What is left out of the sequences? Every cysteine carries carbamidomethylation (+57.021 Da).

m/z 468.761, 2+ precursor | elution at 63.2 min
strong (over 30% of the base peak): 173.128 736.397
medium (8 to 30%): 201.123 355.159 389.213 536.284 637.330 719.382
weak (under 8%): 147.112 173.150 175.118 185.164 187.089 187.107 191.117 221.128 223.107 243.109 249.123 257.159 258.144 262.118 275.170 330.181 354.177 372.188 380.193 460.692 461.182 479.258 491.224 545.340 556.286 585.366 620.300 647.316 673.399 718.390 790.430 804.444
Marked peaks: {"147.112": "y1", "275.170": "y2", "389.213": "y3", "536.284": "y4", "637.330": "y5", "736.397": "y6", "201.123": "b2", "257.159": "y2-H2O", "258.144": "y2-NH3", "372.188": "y3-NH3", "620.300": "y5-NH3", "718.390": "y6-H2O", "173.128": "a2", "221.128": "TF-CO internal", "243.109": "NQ internal", "249.123": "TF internal", "262.118": "FN internal", "491.224": "TFNQ internal"}
Best match: SIVTFNQK
Confidence: almost certain
Mods: none
Matched intensity: 80%
Cleavages seen: 6 of 7
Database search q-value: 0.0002
Source protein: 6-hydroxymethylpterin diphosphokinase MptE-like domain-containing protein (Bd1677, Q6MMF6)
Protein positions: 141-148
Taxon: Bdellovibrio bacteriovorus

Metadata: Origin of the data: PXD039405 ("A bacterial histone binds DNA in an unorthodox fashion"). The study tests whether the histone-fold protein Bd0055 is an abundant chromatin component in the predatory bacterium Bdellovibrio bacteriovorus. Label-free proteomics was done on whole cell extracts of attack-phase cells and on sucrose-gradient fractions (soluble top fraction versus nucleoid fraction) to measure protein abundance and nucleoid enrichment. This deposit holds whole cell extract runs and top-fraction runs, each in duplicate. Whole cell extracts or sucrose-gradient fractions digested with LysC/trypsin (iST PreOmics kit); nano-LC C18 with DMSO/formic acid gradients; data-dependent positive mode on Q Exactive (HCD) or LTQ Orbitrap Velos (CID); MaxQuant label-free quantification. Sample details: organism: Bdellovibrio bacteriovorus; material: cells; extract: whole cell extract; method: Q Exactive, HCD, 120 min gradient. The peptides come from proteins digested with trypsin. MS2 fragmentation method: HCD.